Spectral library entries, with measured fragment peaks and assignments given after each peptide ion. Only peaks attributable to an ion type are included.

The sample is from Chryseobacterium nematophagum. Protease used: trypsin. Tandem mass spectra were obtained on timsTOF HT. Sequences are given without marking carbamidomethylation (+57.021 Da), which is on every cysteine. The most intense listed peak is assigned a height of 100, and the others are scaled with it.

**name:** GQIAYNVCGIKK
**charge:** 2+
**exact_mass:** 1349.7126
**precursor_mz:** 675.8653
mz,I(rel),label
271.176,8,a3
275.208,4,y2
349.153,7,internal-AYN
370.208,5,b4
388.292,9,y3
445.314,12,y4
526.786,12,y9 2+
583.320,24,y10 2+
605.347,30,y5
647.355,4,y11 2+
704.417,16,y6
746.383,8,b7
818.459,47,y7
981.516,72,y8
1052.558,100,y9
1165.650,17,y10
END
Chance of being right: 0.99